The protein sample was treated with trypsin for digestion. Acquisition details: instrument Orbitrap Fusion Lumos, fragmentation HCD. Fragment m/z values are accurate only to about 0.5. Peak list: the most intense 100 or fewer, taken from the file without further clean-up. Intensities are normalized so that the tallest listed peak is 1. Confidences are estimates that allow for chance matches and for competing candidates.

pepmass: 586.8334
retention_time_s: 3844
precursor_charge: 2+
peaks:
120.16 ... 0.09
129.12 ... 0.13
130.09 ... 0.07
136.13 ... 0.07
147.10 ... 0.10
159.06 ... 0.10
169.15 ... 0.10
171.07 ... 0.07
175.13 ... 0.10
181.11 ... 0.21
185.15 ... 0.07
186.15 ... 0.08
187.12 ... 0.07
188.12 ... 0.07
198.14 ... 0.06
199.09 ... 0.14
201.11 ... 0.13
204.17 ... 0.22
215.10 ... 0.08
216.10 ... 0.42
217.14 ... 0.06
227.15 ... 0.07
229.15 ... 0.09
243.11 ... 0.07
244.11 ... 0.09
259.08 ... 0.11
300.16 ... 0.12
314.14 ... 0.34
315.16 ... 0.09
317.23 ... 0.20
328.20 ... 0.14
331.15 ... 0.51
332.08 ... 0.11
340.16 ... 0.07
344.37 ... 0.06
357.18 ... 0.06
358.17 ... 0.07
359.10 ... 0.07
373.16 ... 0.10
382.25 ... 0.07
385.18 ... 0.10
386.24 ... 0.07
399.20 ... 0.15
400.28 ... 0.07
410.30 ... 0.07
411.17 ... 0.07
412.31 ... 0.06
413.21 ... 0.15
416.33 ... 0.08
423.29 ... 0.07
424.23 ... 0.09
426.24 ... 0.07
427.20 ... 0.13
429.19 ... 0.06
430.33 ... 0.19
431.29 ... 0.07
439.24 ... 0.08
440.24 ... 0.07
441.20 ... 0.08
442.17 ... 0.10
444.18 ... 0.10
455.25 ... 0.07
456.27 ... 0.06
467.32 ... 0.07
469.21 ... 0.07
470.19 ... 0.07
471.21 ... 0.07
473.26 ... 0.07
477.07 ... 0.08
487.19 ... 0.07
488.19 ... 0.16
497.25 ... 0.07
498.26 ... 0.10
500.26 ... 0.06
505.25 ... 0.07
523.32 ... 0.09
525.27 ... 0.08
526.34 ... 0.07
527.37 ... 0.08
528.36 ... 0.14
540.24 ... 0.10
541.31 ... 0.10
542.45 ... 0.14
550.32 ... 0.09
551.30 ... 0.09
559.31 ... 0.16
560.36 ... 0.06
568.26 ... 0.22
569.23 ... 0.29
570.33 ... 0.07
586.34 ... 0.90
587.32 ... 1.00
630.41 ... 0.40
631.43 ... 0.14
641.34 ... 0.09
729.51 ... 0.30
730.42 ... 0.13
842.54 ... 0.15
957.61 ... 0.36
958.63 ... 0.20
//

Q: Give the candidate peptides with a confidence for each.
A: SQDLVAELLGK (0.99)

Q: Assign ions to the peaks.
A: 147.10 -> y1; 204.17 -> y2; 317.23 -> y3; 430.33 -> y4; 559.31 -> y5; 630.41 -> y6; 729.51 -> y7; 842.54 -> y8; 957.61 -> y9; 216.10 -> b2; 331.15 -> b3; 444.18 -> b4; 129.12 -> y1-H2O; 186.15 -> y2-H2O; 541.31 -> y5-H2O; 198.14 -> b2-H2O; 199.09 -> b2-NH3; 314.14 -> b3-NH3; 426.24 -> b4-H2O; 427.20 -> b4-NH3; 525.27 -> b5-H2O; 188.12 -> a2; 431.29 -> y4 isotope; 560.36 -> y5 isotope; 631.43 -> y6 isotope; 730.42 -> y7 isotope; 958.63 -> y9 isotope

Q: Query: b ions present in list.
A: b2, b3 and b4.

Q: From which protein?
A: Mitochondrial 3' processome subunit 2 (MPSS2, A0A120KVR5), residues 1030 to 1040.

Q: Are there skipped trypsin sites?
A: It has none.